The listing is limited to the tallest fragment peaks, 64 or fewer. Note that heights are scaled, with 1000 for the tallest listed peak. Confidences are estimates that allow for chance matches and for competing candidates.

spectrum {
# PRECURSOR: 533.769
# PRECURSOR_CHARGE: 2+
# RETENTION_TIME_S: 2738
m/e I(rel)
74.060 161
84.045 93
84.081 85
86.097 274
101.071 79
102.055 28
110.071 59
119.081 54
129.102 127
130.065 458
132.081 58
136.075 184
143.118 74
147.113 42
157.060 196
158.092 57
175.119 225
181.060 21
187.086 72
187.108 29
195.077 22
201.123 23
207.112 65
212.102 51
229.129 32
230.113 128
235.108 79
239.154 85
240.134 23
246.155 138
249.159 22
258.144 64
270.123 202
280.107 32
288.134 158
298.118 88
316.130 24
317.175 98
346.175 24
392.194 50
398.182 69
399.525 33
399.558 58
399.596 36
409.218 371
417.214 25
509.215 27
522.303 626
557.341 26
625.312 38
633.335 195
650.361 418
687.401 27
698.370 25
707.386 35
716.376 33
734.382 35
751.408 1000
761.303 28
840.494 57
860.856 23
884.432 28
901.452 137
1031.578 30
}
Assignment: EWTQLYAR (prob. 99%)
Mods: none | Formula: C49H71N13O14 | Matched intensity: 65% | Bonds covered: 6 of 7 | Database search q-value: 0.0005 | Source protein: E2 ubiquitin-conjugating enzyme (Q2MK73) | Residues: 142-149 | Measured neutral mass: 1065.523 Da | Order not shown by the fragments: E1-W2
Ions assigned:
751.408,y6
522.303,y4
650.361,y5
409.218,y3
86.097,immonium L/I
175.119,y1
633.335,y5-NH3
136.075,immonium Y
74.060,immonium T
288.134,a2
246.155,y2
230.113,internal TQ
317.175,y5-NH3 2+
84.045,immonium E-H2O
298.118,b2-H2O
235.108,internal YA
101.071,immonium Q
207.112,internal YA-CO
158.092,y1-NH3
212.102,internal TQ-H2O
392.194,y3-NH3
734.382,y6-NH3
229.129,y2-NH3
102.055,a1
316.130,b2

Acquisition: The sample comes from Schistosoma mansoni. Sample details: material: esophageal fragment of adult worm; time: adult, 45 days after mouse infection. enzyme=trypsin. Analysis was carried out on Q Exactive HF.